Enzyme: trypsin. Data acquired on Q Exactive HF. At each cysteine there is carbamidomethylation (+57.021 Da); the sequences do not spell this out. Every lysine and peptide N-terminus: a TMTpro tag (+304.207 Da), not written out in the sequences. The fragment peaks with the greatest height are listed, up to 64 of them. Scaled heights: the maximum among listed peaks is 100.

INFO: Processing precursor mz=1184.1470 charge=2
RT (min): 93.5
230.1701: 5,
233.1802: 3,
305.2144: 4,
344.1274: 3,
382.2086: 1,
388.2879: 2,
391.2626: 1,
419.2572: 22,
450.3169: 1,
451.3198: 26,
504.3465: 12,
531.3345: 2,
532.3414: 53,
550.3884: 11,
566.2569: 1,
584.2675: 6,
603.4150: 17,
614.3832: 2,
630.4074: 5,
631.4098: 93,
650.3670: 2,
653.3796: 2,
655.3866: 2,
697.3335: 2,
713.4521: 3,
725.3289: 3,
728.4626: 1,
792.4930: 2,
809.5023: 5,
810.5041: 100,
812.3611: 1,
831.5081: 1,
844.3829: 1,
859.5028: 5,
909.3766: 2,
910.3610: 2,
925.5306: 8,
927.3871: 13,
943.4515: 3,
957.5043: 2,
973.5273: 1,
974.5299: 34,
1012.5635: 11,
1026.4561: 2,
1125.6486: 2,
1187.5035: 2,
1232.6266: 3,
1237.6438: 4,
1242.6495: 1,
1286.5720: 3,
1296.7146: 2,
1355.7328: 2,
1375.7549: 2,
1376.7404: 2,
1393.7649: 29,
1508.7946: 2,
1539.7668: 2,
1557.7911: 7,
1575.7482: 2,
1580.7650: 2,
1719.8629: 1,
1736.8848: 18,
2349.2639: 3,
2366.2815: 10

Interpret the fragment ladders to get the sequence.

From precursor m/z 1184.1470 and charge 2+, the neutral mass comes to 2366.279 Da.

For the y series, read from the C-terminus and start from water plus a proton (19.018):
y1 451.3198: +432.3020 = K(+304.21)
y2 550.3884: +99.0686 = V
y3 713.4521: +163.0637 = Y
y4 810.5041: +97.0520 = P
y5 925.5306: +115.0265 = D
y6 1012.5635: +87.0329 = S
y7 1125.6486: +113.0851 = L/I
y9 1296.7146: +171.0660 = maybe G + N; order not shown
y10 1393.7649: +97.0503 = P
y11 1508.7946: +115.0297 = D
y13 1736.8848: +228.0902 = maybe M + P, or N + N; order not shown
Step from the final y ion to the whole peptide (MH+): 630.40 = a gap of unknown composition

Starting from a proton (1.007), the b series reads from the N-terminus:
b1 419.2572: +418.2499 = N with the terminal +304.21
b2 532.3414: +113.0842 = L/I
b3 631.4098: +99.0684 = V
b4 728.4626: +97.0528 = P
b5 859.5028: +131.0402 = M
b6 974.5299: +115.0271 = D
b(n) 1242.6495: +268.1196 = a gap of unknown composition
b(n) 1355.7328: +113.0833 = L/I
b(n) 1557.7911: +202.0583 = maybe A + M, or D + S; order not shown

That gives NLVPMDP[171.0660]LSDPYVK; these steps do not settle the rest. L = Leu or Ile.

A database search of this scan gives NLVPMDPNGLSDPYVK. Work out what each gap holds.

- NG: calculated 171.064, observed 171.0660
Peptide mass: 2366.280 Da (calculated).

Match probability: 99%
Fragment matches: whole tag = 305.2144 | int. PMD = 344.1274 | int. PNGL = 382.2086 | a1+ = 391.2626 | b1+ = 419.2572 | y1+ = 451.3198 | a2+ = 504.3465 | b2+ = 532.3414 | y2+ = 550.3884 | int. PNGLSD = 584.2675 | a3+ = 603.4150 | b3-NH3+ = 614.3832 | b3+ = 631.4098 | y3+ = 713.4521 | b4+ = 728.4626 | y4-H2O+ = 792.4930 | y4+ = 810.5041 | a5+ = 831.5081 | b5+ = 859.5028 | y5+ = 925.5306 | b6-NH3+ = 957.5043 | b6+ = 974.5299 | y6+ = 1012.5635 | y7+ = 1125.6486 | b9+ = 1242.6495 | y9+ = 1296.7146 | b10+ = 1355.7328 | y10-H2O+ = 1375.7549 | y10-NH3+ = 1376.7404 | y10+ = 1393.7649 | y11+ = 1508.7946 | b12-H2O+ = 1539.7668 | b12+ = 1557.7911 | y13-NH3+ = 1719.8629 | y13+ = 1736.8848